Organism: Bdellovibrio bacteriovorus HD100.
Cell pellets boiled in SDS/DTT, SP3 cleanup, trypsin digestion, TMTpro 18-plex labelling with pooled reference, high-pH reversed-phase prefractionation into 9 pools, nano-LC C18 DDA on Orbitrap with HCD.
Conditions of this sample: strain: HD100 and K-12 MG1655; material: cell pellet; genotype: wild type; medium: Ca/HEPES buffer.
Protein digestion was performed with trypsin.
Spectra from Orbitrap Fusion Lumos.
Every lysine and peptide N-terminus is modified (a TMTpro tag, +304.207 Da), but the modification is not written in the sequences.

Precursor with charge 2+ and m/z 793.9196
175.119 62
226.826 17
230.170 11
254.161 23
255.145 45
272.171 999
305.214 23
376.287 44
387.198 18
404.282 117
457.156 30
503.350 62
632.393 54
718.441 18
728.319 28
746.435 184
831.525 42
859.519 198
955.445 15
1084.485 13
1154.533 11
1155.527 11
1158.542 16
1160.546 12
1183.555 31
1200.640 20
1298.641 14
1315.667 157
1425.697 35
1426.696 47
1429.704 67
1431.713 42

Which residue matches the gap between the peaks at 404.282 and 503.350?
Between the peaks lies a gap of 99.068, matching valine (V), for which the residue mass is 99.068.

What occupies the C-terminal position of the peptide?
Arginine [R].

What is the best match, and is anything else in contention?
1) VVENIPEDDPR: 99%

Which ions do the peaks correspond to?
175.119: y1
272.171: y2
387.198: y3
728.319: y6
955.445: y8
1084.485: y9
1183.555: y10
404.282: b1
503.350: b2
632.393: b3
746.435: b4
859.519: b5
1200.640: b8
1315.667: b9
254.161: y2-18
255.145: y2-17
1298.641: b9-17
376.287: a1
718.441: a4
831.525: a5
457.156: internal PEDD
305.214: tag ion

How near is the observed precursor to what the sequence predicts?
Computed m/z 793.9209, giving -1.6 ppm error.

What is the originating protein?
Putative K(+)-stimulated pyrophosphate-energized sodium pump (ppa, Q6MMC1), residues 195 to 205.

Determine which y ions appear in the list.
y1, y2, y3, y6, y8, y9 and y10.

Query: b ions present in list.
b1, b2, b3, b4, b5, b8 and b9.